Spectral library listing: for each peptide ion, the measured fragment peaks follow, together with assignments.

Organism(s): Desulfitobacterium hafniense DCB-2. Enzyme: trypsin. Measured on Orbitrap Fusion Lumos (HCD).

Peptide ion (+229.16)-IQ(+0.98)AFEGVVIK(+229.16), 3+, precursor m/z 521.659
102.055, 78 [imm(E)];
120.081, 247 [imm(F)];
157.098, 16 [int GV];
169.061, 24 [int EG-H2O];
171.150, 22;
176.160, 14;
178.254, 56;
185.165, 123 [int VI-CO];
187.072, 31 [int EG];
211.145, 15;
213.160, 20 [int VI];
230.171, 280 [tag ion];
230.178, 16;
256.167, 16 [int GVV];
277.119, 39 [int FE];
294.183, 14;
315.261, 66 [a(1)];
331.256, 15;
343.256, 115 [b(1)];
345.706, 17;
359.251, 21 [y(1)-NH3];
375.276, 20;
376.277, 942 [y(1)];
386.262, 15;
410.228, 25;
429.753, 26;
438.739, 16;
443.751, 20;
444.304, 41 [a(2)];
472.299, 282 [b(2)];
486.295, 18;
488.360, 18;
489.362, 954 [y(2)];
490.321, 65;
500.294, 14;
515.341, 80 [a(3)];
525.325, 21 [b(3)-H2O];
542.334, 18;
543.337, 563 [b(3)];
560.363, 14;
587.427, 15;
588.431, 534 [y(3)];
603.405, 65;
639.336, 57;
647.396, 17;
662.410, 93 [a(4)];
672.395, 21 [b(4)-H2O];
687.498, 24 [y(4)];
690.405, 463 [b(4)];
702.474, 23;
744.521, 68 [y(5)];
752.422, 18;
753.425, 22;
791.454, 74 [a(5)];
819.448, 302 [b(5)];
848.475, 17 [a(6)];
858.459, 20 [b(6)-H2O];
875.469, 24;
876.470, 1000 [b(6)];
886.495, 16;
947.543, 118 [a(7)];
975.539, 222 [b(7)];
1074.607, 18 [b(8)];
1075.611, 21 [b(8) 13C]
Certainty: 0.99

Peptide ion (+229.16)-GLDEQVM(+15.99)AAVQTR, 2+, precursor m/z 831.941
158.093, 51 [y(1)-NH3];
175.119, 175 [y(1)];
178.249, 32;
178.256, 51;
186.153, 29;
226.119, 30;
230.171, 197 [tag ion];
232.112, 35;
259.141, 113 [y(2)-NH3];
259.197, 39 [a(1)];
276.167, 41 [y(2)];
287.192, 125 [b(1)];
325.188, 33;
330.178, 49;
369.189, 44;
370.173, 29;
372.282, 93 [a(2)];
386.707, 31;
387.200, 43 [y(3)-NH3];
400.277, 78 [b(2)];
404.226, 40 [y(3)];
436.241, 42;
443.319, 26;
477.760, 60;
503.295, 47 [y(4)];
513.278, 24;
515.305, 411 [b(3)];
572.317, 61;
574.332, 39 [y(5)];
616.353, 67 [a(4)];
628.342, 37 [y(6)-NH3];
643.354, 118;
644.348, 201 [b(4)];
645.369, 106 [y(6)];
661.375, 55;
671.348, 39;
687.388, 38;
728.407, 118 [y(7)-CH4SO];
744.412, 113 [a(5)];
757.414, 43;
772.406, 392 [b(5)];
778.918, 51;
784.433, 46;
790.936, 42;
799.941, 1000 [parent-CH4SO^2+];
824.429, 64;
827.476, 79 [y(8)-CH4SO];
843.480, 354 [a(6)];
871.475, 191 [b(6)];
938.507, 27;
954.513, 113 [b(7)-CH4SO];
955.533, 127 [y(9)-CH4SO];
1025.550, 97 [b(8)-CH4SO];
1066.566, 32;
1084.577, 340 [y(10)-CH4SO];
1096.587, 146 [b(9)-CH4SO];
1195.656, 56 [b(10)-CH4SO];
1199.605, 118 [y(11)-CH4SO];
1312.688, 44 [y(12)-CH4SO];
1369.711, 76 [b(11)-H2O];
1423.720, 33;
1426.731, 73;
1440.747, 166;
1443.757, 237
Certainty: 0.99

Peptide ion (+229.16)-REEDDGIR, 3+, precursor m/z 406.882
102.055, 194 [imm(E)];
110.072, 243;
112.087, 174 [imm(R-NH3)];
115.087, 129;
116.071, 235;
143.118, 168;
146.082, 160;
158.093, 340 [y(1)-NH3];
158.118, 327;
160.097, 107;
170.100, 140;
175.119, 919 [y(1)];
176.096, 129;
176.103, 112;
178.254, 620;
181.072, 172;
182.884, 176;
188.129, 227;
193.640, 147 [b(1)^2+];
196.884, 159;
202.891, 130;
214.894, 194;
216.890, 403;
218.886, 81;
230.171, 123 [tag ion];
244.164, 166;
245.125, 71;
247.198, 88;
258.130, 347;
260.145, 229;
262.152, 158;
271.177, 106 [y(2)-NH3];
279.073, 257;
288.204, 126 [y(2)];
292.866, 306;
294.862, 184;
308.686, 106;
310.189, 97;
312.873, 998;
322.116, 106;
322.683, 186 [b(3)^2+];
328.198, 74 [y(3)-NH3];
330.883, 98;
331.197, 78;
341.251, 91;
344.206, 157;
344.252, 110;
345.226, 1000 [y(3)];
350.111, 117;
369.246, 296;
375.236, 124;
380.197, 456 [b(4)^2+];
437.711, 628 [b(5)^2+];
446.274, 125;
460.253, 403 [y(4)];
465.729, 82;
466.221, 396 [b(6)^2+];
470.294, 164;
498.290, 271 [b(2)-NH3];
508.764, 81;
561.301, 148;
575.281, 264 [y(5)];
742.359, 76 [b(4)-NH3];
931.431, 93 [b(6)]
Certainty: 0.99